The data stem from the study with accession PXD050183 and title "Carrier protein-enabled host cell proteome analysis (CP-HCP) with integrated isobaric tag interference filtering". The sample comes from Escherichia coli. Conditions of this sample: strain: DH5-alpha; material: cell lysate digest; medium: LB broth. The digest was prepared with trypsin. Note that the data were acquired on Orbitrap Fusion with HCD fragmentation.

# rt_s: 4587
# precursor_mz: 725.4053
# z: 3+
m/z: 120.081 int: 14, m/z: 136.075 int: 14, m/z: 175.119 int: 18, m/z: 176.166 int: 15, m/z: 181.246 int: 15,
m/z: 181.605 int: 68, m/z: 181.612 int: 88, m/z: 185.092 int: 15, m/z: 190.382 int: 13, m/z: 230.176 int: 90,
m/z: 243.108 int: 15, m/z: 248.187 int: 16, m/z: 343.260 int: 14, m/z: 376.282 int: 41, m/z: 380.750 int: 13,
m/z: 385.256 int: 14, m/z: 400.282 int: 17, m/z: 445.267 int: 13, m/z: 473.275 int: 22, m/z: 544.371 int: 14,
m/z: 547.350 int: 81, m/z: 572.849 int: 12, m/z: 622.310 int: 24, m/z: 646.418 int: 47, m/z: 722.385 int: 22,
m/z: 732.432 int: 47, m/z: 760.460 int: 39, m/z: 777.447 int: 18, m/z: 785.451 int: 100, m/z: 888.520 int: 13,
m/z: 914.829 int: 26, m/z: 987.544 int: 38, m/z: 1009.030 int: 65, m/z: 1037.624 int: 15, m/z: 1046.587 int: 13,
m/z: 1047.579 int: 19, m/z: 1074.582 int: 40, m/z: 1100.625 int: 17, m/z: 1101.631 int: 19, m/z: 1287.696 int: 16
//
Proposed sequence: [TMT6plex]-LGFVNQGEITTPTTTPIR
Confidence in the match: very strong
Other possibilities: n/a
Chemical formula: C94[13C]4H161N24[15N]O30
Precursor error: -0.2 ppm
Explained intensity: 40%
Backbone bonds with an ion: 11 of 17
Order not shown by the fragments: G7-E8, P12-T15, P16-I17
Interpreted peaks:
  120.081 immonium F
  175.119 y1
  343.260 b1
  385.256 y3
  400.282 b2
  547.350 b3
  646.418 b4
  760.460 b5
  785.451 y7
  888.520 b6
  987.544 y9
  1046.587 a8
  1074.582 b8
  1100.625 y10
  1101.631 y10 13C